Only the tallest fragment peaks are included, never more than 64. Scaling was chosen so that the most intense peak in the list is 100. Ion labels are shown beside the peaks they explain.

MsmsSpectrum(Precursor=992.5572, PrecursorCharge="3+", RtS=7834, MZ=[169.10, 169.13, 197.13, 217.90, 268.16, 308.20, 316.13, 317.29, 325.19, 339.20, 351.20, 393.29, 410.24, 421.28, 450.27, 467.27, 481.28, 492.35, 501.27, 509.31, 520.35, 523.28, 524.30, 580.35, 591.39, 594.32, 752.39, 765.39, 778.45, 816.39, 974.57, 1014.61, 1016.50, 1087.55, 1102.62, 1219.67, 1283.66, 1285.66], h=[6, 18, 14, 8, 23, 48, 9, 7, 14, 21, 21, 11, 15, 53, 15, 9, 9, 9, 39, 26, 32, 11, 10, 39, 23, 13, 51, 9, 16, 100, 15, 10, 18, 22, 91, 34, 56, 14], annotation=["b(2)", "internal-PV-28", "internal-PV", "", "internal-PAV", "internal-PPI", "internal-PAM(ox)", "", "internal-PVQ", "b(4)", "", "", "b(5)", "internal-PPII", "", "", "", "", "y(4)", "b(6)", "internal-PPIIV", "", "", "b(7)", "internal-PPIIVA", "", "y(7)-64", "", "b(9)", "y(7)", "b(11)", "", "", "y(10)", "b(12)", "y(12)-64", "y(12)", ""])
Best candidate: APAVAVAPTPVQPPIIVAPVATVPAM(ox)PQEK
How sure: very likely, 90%
Formula: C137H227N33O38S
Calculated mass: 2974.6566 Da
Precursor mass error: -2.3 ppm
Matched intensity: 81%
Species: Homo sapiens
Precursor neutral mass: 2974.650 Da
Order taken from the database: A1-P2, A3-V4, P8-T9, P10-V11, P13-A18, P19-V20, A21-V23, P24-M26, P27-K30

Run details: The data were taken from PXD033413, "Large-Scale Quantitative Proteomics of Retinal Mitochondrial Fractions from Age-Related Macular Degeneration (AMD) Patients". The sample originates from Homo sapiens. Sample conditions: material: retinal pigment epithelium, organelle-enriched fraction; clinical group: no AMD (Minnesota Grading System stage 1). Enzyme: trypsin. Measured on Orbitrap Fusion Lumos.